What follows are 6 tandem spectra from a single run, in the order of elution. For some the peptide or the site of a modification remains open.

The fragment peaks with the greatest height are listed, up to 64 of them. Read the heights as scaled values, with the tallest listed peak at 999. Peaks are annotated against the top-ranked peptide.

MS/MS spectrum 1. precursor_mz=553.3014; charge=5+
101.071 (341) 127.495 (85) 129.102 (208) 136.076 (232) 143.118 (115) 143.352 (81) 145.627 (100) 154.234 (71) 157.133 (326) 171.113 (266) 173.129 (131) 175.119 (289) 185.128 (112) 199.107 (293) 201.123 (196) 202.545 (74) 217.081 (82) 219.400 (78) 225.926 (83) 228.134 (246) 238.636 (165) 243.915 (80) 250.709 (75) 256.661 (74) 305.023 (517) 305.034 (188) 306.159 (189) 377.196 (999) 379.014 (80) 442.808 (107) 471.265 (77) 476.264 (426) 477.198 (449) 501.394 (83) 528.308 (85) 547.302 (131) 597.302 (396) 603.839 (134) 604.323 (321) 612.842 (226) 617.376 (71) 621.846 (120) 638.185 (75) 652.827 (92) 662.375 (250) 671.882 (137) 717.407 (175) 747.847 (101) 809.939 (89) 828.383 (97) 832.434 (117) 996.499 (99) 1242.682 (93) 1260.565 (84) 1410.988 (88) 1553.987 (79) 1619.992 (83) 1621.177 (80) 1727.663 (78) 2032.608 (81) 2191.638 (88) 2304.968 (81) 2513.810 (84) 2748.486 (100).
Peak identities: 377.196 y_3+, 477.198 PTYD internal, 476.264 y_4+, 597.302 y_11++, 101.071 immonium Q, 604.323 y_6+, 199.107 PT internal, 175.119 y_1+, 171.113 IG internal, 662.375 b_12-H2O++, 228.134 VQ internal, 136.076 immonium Y, 612.842 b_11-H2O++, 201.123 b_2+, 306.159 y_2+, 717.407 y_7+, 238.636 y_4++, 173.129 a_2+, 547.302 y_5+, 621.846 b_11++, 832.434 y_8+, 143.118 IG-CO internal, 1242.682 b_11+, 471.265 b_8++
Best match: LSLM(+15.99)VRPQLSTVVQPTYDIGAVAMR via the M+1 peak [confident, 98%]
PTMs: oxidation on M4; Cleavages seen: 12 of 24; Protein's organism: Bacillus subtilis

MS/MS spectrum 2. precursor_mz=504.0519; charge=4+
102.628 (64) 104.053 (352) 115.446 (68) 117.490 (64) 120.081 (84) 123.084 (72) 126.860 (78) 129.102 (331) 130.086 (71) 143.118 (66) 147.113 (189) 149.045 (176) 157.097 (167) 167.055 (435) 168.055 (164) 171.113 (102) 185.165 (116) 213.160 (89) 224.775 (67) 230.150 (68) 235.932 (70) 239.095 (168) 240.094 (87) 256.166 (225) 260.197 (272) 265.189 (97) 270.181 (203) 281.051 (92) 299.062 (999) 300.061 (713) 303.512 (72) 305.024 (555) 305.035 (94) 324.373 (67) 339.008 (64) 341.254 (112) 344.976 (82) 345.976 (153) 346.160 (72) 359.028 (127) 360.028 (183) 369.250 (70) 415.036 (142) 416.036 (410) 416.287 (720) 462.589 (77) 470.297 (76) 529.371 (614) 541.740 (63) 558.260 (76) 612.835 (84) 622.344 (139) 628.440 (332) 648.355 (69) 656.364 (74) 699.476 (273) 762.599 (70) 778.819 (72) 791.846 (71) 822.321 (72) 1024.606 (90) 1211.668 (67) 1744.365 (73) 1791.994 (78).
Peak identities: 416.287 y_4+, 529.371 y_5+, 104.053 immonium M, 628.440 y_6+, 129.102 a_2+, 699.476 y_7+, 260.197 y_2+, 256.166 b_3+, 270.181 GVL internal, 147.113 y_1+, 157.097 b_2+, 341.254 y_3-H2O+, 265.189 y_5++, 1024.606 b_10+, 612.835 b_12-H2O++, 470.297 b_5+, 558.260 PSLEM internal, 130.086 y_1-NH3+, 369.250 b_4+, 648.355 b_13-H2O++
Best match: VGVLTKPSLEMSAAVLGVLK via the M+1 peak [confident, 99%]
PTMs: none; Cleavages seen: 11 of 19

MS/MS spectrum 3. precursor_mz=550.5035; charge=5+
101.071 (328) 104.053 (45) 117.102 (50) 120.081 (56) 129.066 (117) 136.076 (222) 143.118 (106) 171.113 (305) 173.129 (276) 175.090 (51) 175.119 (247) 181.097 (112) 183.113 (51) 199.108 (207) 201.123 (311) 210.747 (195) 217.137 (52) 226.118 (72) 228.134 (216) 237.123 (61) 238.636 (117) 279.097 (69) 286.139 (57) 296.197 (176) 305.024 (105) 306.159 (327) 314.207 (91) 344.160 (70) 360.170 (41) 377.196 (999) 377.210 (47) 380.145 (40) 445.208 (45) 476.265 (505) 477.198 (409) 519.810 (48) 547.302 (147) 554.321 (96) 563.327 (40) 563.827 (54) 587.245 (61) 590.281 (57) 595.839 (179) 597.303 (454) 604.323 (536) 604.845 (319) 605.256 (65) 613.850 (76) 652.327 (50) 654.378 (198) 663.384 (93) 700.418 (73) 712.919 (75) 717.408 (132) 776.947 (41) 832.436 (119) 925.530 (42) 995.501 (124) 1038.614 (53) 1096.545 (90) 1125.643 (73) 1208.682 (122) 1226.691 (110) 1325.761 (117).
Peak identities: 377.196 y_3+, 604.323 y_6+, 476.265 y_4+, 597.303 y_11++, 477.198 PTYD internal, 101.071 immonium Q, 306.159 y_2+, 604.845 b_11-H2O++, 201.123 b_2+, 171.113 IG internal, 173.129 a_2+, 175.119 y_1+, 136.076 immonium Y, 228.134 VQ internal, 199.108 PT internal, 654.378 b_12-H2O++, 296.197 b_3-H2O+, 547.302 y_5+, 717.408 y_7+, 995.501 y_9+, 1208.682 b_11-H2O+, 832.436 y_8+, 238.636 y_4++, 1325.761 b_12+, 129.066 GA internal, 181.097 PT-H2O internal, 1226.691 b_11+, 143.118 IG-CO internal, 554.321 b_10-H2O++, 663.384 b_12++, 314.207 b_3+, 1096.545 y_10+, 613.850 b_11++, 712.919 b_13++, 700.418 b_6+, 1125.643 b_10+, 226.118 PQ internal, 279.097 YD internal, 590.281 PTYDI internal, 286.139 DIG internal, 563.827 b_10++ isotope, 1038.614 b_9+, 183.113 b_2-H2O+, 652.327 y_12-H2O++, 519.810 b_9++, 104.053 immonium M, 925.530 b_8+, 776.947 b_14++, 360.170 y_3-NH3+, 563.327 b_10++, 380.145 TYD internal
Best match: LSLMVRPQLSTVVQPTYDIGAVAMR via the M+3 peak [confident, 99%]
PTMs: none; Cleavages seen: 20 of 24; Protein's organism: Bacillus subtilis

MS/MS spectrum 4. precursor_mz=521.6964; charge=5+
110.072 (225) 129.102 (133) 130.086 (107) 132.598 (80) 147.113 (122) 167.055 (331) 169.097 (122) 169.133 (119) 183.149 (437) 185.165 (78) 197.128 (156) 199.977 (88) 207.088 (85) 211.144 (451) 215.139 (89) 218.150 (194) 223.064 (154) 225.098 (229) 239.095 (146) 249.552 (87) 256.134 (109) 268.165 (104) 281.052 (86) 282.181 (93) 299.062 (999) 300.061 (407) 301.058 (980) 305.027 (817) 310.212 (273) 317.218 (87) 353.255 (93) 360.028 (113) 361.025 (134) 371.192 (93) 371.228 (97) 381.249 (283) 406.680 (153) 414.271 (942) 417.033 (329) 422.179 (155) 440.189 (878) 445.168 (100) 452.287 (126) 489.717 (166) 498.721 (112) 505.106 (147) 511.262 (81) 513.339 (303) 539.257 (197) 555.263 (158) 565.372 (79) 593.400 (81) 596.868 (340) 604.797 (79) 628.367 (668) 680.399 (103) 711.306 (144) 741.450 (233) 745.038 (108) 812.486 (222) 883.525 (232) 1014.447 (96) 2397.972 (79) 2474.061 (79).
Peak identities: 414.271 y_4+, 440.189 b_5+, 628.367 y_6+, 211.144 PL internal, 183.149 PL-CO internal, 596.868 y_12++, 513.339 y_5+, 381.249 VLAP internal, 310.212 PLV internal, 741.450 y_7+, 883.525 y_9+, 225.098 b_2+, 110.072 immonium H, 812.486 y_8+, 539.257 b_6+, 218.150 y_2+, 555.263 b_12-H2O++, 197.128 VP internal, 422.179 b_5-H2O+, 406.680 b_9++, 711.306 b_8+, 129.102 y_1-H2O+, 452.287 PLVAA internal, 169.097 AP internal, 147.113 y_1+, 169.133 VP-CO internal, 498.721 b_11-H2O++, 130.086 y_1-NH3+, 268.165 PVA internal, 371.228 y_7++, 1014.447 b_11+, 371.192 AALD internal, 282.181 LAP internal, 215.139 TL internal, 317.218 y_3+, 207.088 b_2-H2O+, 511.262 a_6+, 604.797 b_13-H2O++, 565.372 PLVAAL internal
Best match: HSTGGVGDTTTLVLAPLVAALDVPVAK via the M+2 peak [confident, 99%]
PTMs: none; Cleavages seen: 16 of 26; Protein's organism: Bacillus subtilis

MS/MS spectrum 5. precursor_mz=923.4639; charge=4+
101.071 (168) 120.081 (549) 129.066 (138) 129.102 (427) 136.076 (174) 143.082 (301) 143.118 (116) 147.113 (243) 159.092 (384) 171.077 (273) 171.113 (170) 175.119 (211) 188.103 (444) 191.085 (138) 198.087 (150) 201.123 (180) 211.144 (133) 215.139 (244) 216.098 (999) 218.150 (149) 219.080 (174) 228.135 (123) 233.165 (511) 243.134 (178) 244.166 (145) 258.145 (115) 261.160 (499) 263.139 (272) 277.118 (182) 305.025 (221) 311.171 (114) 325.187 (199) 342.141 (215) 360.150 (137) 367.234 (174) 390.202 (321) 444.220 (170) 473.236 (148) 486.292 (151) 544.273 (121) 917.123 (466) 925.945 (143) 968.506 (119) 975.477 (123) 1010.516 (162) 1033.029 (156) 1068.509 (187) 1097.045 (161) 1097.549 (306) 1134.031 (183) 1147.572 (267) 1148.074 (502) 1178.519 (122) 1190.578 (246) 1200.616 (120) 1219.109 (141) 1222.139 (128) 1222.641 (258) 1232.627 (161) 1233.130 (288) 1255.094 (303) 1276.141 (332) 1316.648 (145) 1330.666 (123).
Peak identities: 120.081 immonium F, 129.102 y_1-H2O+, 159.092 immonium W, 1222.641 y_21++ isotope, 1190.578 y_10+, 147.113 y_1+, 136.076 immonium Y, 101.071 immonium Q, 1010.516 y_17++, 244.166 y_2+, 1222.139 y_21++
Best match: IC[+71.0371]QLMTGQGGWPLNVFITPDQKPFYAGTYFPK via the M+2 peak [unlikely, 35%]

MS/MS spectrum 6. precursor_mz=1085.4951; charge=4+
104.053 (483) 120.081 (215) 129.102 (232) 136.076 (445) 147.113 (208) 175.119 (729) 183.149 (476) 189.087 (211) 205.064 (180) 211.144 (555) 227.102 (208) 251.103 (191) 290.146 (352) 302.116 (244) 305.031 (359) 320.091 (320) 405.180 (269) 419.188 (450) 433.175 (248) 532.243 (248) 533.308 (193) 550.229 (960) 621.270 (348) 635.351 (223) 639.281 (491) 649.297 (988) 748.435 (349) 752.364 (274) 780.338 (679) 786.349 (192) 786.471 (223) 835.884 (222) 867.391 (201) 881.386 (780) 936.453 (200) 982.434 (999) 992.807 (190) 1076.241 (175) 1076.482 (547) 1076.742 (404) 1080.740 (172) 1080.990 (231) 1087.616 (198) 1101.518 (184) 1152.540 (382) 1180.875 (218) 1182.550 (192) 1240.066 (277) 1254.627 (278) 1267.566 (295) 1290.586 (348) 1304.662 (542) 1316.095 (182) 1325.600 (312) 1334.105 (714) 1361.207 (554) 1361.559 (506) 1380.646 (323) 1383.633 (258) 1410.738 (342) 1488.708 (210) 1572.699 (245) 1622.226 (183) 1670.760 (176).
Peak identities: 982.434 y_8+, 649.297 y_5+, 550.229 y_4+, 881.386 y_7+, 175.119 y_1+, 1334.105 y_24++, 780.338 y_6+, 211.144 PL internal, 1361.559 b_12+, 639.281 b_6+, 104.053 immonium M, 183.149 PL-CO internal, 419.188 y_3+, 136.076 immonium Y, 1152.540 y_10+, 290.146 y_2+, 1290.586 y_23++, 621.270 b_6-H2O+, 1380.646 y_12+, 1325.600 y_24-NH3++, 1267.566 y_11+, 1240.066 y_22++, 752.364 b_7+, 1383.633 y_25++, 302.116 b_3-H2O+, 1080.990 prec-NH3++++ isotope, 189.087 b_2+, 1488.708 y_27++, 227.102 EP internal, 867.391 b_8+, 936.453 y_17++, 1182.550 y_21++, 251.103 YS internal, 992.807 y_27+++, 1670.760 b_15+, 1080.740 prec-NH3++++
Best match: TSMYGVLDYSDEPLVSTDYNTNPHSAVIDGLTTMVMEDR via the M+2 peak [confident, 99%]
PTMs: none; Cleavages seen: 22 of 38; Protein's organism: Bacillus subtilis

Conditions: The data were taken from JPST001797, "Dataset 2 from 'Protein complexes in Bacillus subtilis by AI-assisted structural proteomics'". The origin of the sample is Bacillus subtilis subsp. subtilis str. 168. In-cell DSSO crosslinking, lysis, insoluble debris fraction, tryptic digestion, SCX enrichment/fractionation then peptide SEC; LC-MS/MS on Q Exactive HF with Ultimate 3000 UHPLC. Sample details: strain: 168; material: cell debris (insoluble fraction); treatment: in-cell crosslinking with DSSO; fraction: SCX 3, SEC 6. Digestion of the proteins employed trypsin. Acquired on Q Exactive HF.